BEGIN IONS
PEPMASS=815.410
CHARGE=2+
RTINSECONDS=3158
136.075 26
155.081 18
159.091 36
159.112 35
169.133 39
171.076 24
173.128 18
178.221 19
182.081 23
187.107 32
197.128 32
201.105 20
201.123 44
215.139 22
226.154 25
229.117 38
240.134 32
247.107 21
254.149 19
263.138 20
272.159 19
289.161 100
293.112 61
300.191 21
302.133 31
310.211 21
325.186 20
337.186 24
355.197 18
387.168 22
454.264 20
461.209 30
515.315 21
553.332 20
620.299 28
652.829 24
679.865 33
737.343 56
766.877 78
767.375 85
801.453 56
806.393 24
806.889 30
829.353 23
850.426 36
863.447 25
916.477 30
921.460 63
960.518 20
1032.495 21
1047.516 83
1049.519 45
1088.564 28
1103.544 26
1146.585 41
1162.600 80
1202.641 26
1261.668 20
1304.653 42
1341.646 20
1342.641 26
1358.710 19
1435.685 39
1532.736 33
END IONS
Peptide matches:
  PPMGTVMDVLKGDNR: 99%
Chemical formula: C68H116N20O22S2 | Bonds covered: 9 of 14 | Source protein: Transforming growth factor-beta-induced protein ig-h3 (TGFBI, Q15582) | Position in protein: 500-514 | Taxon: Homo sapiens | Precursor neutral mass: 1628.805 Da | Cleavage: one end was not made by the enzyme | Stretches of unproven order: G4-T5, V9-K11, G12-D13, N14-R15
Fragment matches:
289.161,y(2)
461.209,y(4)
801.453,y(7)
916.477,y(8)
1047.516,y(9)
1146.585,y(10)
1304.653,y(12)
652.829,y(12)(2+)
1435.685,y(13)
1532.736,y(14)
766.877,y(14)(2+)
829.353,b(8)
1341.646,b(13)
806.393,precursor-H2O(2+)
806.889,precursor-NH3(2+)
387.168,internal PMGT
767.375,y(14)(2+) M+1
1342.641,b(13) M+1

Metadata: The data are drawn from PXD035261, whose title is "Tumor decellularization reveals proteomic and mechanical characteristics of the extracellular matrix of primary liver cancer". The sample under study is from Homo sapiens. The protein sample was treated with trypsin for digestion. Spectra were acquired by HCD fragmentation; the instrument was Orbitrap Fusion Lumos.